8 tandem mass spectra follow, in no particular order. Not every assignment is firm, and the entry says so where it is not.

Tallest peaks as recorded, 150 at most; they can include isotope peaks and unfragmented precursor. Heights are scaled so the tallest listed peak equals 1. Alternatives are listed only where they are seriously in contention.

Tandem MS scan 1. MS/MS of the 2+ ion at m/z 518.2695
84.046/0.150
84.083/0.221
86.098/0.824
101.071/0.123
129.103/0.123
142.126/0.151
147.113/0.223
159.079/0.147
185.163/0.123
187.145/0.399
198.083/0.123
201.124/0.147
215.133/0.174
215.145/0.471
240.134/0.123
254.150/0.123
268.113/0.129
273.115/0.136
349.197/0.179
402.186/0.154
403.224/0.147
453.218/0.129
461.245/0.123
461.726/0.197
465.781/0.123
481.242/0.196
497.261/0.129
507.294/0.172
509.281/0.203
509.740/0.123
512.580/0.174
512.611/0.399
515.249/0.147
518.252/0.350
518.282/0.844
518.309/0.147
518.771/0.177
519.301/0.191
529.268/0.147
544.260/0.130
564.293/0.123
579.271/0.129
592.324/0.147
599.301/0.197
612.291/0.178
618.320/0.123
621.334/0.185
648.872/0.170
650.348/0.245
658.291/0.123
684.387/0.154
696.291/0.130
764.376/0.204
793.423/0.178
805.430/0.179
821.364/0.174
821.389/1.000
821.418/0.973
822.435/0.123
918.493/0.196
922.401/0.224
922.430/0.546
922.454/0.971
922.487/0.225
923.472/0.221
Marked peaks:
y1 147.113
y3 349.197
y6 650.348
y7 764.376
y8 821.389
y9 922.454
y9^2 461.726
y1-H2O 129.103
y9-NH3^2 453.218
b3-H2O 254.150
a2 187.145
L/I immonium 86.098
Putative peptide: ITGNMGLAMK, 80%
Observed mass: 1034.524 Da

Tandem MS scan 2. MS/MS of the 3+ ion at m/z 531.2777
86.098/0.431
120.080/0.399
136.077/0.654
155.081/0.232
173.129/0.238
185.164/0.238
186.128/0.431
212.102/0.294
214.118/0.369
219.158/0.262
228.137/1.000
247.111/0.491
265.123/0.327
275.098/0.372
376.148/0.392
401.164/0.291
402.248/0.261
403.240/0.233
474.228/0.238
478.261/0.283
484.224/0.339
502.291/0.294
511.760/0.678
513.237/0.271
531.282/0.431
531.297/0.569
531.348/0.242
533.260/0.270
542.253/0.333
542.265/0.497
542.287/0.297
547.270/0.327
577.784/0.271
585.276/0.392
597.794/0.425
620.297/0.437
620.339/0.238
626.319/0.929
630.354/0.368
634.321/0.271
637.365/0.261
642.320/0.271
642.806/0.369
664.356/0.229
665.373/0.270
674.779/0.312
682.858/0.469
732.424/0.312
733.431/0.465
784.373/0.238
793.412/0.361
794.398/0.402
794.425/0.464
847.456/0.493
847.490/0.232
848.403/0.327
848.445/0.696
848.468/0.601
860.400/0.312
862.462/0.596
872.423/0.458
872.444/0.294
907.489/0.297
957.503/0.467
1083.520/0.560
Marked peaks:
y8 872.423
y10 1083.520
y10^2 542.265
y11^2 577.784
y12^2 626.319
y13^2 682.858
b2 228.137
y10-H2O^2 533.260
prec^3 531.282
int VGG 214.118
L/I immonium 86.098
Y immonium 136.077
Putative peptide: INLPAPNPDHVGGYK, 80%
Observed mass: 1590.811 Da

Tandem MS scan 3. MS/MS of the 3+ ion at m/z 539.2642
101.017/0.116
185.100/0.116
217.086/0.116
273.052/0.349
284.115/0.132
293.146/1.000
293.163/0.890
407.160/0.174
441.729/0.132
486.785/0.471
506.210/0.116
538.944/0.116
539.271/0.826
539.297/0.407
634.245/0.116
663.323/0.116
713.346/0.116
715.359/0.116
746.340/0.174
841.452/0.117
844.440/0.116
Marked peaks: -
Putative peptide: no peptide assigned
Observed mass: 1614.771 Da

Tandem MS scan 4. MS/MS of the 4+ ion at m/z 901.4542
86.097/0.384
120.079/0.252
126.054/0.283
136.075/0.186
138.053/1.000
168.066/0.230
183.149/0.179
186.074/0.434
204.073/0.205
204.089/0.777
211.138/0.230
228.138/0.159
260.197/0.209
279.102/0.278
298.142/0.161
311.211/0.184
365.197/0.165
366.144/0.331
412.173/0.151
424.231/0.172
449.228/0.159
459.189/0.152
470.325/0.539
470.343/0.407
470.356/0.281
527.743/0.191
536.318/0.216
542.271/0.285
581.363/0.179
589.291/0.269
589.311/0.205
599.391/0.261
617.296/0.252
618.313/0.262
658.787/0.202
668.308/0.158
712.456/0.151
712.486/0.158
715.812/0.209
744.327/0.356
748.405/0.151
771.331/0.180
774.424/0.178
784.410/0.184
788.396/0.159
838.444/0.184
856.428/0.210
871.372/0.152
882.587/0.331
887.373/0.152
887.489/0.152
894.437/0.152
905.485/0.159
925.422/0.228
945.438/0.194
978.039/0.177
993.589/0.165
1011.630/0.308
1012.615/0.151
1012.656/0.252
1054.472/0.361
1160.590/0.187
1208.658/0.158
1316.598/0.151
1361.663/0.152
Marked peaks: -
Putative peptide: no peptide assigned
Observed mass: 3601.788 Da

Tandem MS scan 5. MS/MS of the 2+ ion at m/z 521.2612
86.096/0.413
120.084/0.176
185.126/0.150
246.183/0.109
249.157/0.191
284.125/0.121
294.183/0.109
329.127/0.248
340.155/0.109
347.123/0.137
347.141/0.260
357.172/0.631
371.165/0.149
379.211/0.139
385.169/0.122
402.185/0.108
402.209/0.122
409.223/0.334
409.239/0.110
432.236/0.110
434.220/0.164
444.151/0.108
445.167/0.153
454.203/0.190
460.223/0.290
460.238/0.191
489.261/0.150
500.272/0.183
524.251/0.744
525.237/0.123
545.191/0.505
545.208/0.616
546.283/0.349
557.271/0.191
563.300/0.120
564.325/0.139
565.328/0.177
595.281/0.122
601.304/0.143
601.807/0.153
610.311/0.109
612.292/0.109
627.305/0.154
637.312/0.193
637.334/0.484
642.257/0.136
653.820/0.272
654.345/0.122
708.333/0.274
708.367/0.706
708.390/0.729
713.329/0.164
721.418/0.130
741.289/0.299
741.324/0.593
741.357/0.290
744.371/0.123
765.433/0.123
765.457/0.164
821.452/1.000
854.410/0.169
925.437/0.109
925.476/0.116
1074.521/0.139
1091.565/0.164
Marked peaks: -
Putative peptide: unassigned
Observed mass: 1040.508 Da

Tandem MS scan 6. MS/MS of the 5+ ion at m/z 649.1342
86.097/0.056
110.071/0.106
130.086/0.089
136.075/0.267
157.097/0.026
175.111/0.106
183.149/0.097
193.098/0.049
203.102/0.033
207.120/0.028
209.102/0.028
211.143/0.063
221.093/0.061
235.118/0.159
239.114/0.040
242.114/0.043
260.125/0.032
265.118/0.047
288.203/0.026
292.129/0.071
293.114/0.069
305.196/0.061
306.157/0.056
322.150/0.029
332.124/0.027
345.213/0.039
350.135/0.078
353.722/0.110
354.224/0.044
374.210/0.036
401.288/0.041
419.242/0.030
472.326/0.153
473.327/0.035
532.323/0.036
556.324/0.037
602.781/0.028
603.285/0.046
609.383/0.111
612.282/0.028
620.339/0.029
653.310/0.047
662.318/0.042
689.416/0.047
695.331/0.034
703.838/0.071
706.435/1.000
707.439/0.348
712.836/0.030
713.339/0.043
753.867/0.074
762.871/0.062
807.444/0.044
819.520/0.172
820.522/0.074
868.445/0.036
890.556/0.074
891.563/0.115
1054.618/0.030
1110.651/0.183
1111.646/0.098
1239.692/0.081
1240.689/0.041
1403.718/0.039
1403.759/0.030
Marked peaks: -
Putative peptide: no reliable match
Observed mass: 3240.635 Da

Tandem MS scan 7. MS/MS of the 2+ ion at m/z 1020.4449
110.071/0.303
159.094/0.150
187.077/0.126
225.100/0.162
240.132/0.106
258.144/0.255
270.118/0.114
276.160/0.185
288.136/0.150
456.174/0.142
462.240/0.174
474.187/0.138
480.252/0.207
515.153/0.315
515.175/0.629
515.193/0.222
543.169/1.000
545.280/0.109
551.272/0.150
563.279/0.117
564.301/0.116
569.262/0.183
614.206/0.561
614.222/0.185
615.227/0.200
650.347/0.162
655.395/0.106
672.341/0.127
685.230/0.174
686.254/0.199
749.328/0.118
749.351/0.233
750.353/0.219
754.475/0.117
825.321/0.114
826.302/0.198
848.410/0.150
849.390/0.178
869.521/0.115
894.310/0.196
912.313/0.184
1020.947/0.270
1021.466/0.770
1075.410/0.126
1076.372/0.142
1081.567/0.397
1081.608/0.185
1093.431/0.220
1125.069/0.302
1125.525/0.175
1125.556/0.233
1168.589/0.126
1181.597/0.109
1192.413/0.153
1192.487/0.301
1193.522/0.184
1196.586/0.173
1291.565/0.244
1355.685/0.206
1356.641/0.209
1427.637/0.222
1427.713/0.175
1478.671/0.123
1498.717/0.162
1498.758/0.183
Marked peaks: -
Putative peptide: no confident match
Observed mass: 2038.875 Da

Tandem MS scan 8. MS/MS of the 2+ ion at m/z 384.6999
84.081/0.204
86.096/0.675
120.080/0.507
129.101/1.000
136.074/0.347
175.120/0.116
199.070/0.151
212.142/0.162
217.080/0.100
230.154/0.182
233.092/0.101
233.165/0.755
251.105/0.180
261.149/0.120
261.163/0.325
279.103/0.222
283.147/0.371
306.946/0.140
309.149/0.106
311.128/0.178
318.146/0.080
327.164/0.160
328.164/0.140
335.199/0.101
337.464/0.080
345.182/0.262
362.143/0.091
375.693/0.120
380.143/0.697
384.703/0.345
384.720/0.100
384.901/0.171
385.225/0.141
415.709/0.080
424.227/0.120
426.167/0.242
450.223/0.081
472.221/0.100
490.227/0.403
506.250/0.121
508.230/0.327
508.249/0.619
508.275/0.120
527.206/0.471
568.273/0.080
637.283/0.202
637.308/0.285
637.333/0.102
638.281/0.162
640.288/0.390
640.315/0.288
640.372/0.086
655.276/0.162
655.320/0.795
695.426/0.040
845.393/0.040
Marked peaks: -
Putative peptide: unidentified
Observed mass: 767.385 Da

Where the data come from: Species sampled: Homo sapiens. Proteolysis: trypsin. MS instrument: TripleTOF 5600.